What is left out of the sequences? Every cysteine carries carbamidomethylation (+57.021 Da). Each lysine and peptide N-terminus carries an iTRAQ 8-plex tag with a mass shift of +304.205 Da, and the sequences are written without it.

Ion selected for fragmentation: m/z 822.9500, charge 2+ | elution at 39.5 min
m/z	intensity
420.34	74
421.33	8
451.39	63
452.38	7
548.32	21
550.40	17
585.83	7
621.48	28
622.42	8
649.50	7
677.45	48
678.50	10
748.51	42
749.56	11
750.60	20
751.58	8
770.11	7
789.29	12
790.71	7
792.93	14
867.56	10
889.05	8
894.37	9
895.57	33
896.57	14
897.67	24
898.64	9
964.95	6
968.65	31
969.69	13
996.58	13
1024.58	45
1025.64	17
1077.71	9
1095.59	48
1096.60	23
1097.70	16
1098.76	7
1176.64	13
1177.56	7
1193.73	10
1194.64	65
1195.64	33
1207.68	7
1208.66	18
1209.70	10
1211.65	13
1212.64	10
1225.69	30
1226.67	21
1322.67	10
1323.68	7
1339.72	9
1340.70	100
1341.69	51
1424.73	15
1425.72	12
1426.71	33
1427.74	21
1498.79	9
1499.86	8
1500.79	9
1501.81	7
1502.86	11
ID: DQEAFEAVK [0.90]
Mods: only the fixed ones
Chemical formula: C59[13C]14H117N17[15N]2O23
Error: -7.6 ppm
Matched intensity: 65%
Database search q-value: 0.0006
Precursor neutral mass: 1643.885 Da
Annotated peaks: 451.39 = y1; 550.40 = y2; 621.48 = y3; 750.60 = y4; 897.67 = y5; 968.65 = y6; 1097.70 = y7; 1225.69 = y8; 420.34 = b1; 548.32 = b2; 677.45 = b3; 748.51 = b4; 895.57 = b5; 1024.58 = b6; 1095.59 = b7; 1194.64 = b8; 1207.68 = y8-H2O; 1176.64 = b8-H2O; 649.50 = a3; 867.56 = a5; 996.58 = a6; 421.33 = b1 iso1; 452.38 = y1 iso1; 622.42 = y3 iso1; 678.50 = b3 iso1; 749.56 = b4 iso1; 751.58 = y4 iso1; 896.57 = b5 iso1; 898.64 = y5 iso1; 969.69 = y6 iso1; 1025.64 = b6 iso1; 1096.60 = b7 iso1; 1098.76 = y7 iso1; 1195.64 = b8 iso1; 1226.67 = y8 iso1

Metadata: The material is from Rattus rattus. Cleavage enzyme: trypsin. Fragmentation by CID; spectra measured on LTQ Orbitrap Velos. Low-resolution MS/MS; allow 0.5 m/z on fragment masses.